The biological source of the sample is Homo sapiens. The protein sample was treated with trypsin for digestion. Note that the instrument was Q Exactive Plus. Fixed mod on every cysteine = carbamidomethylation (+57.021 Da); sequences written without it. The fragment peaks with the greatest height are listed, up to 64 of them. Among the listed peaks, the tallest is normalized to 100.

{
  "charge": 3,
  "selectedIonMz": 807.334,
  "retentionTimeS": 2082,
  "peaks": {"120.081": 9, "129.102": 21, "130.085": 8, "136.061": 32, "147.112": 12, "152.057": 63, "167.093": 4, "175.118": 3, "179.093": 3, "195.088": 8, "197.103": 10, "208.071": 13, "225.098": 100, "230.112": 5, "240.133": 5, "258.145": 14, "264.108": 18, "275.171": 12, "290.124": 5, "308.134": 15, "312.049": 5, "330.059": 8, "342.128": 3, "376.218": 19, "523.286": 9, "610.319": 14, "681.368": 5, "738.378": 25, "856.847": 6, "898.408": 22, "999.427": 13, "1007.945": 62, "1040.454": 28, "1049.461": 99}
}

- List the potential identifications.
  SHT(+79.97)GERPFQCNQCGASFTQK 99%

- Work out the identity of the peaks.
  225.098,b_2
1049.461,y_18-H3PO4^2
1007.945,y_17^2
738.378,y_7
898.408,y_8
129.102,y_1-H2O
376.218,y_3
308.134,b_3-H3PO4
610.319,y_5
258.145,y_2-NH3
999.427,y_17-NH3^2
275.171,y_2
147.112,y_1
197.103,a_2
523.286,y_4
120.081,F immonium
130.085,y_1-NH3
856.847,b_15-H3PO4^2
230.112,internal-TQ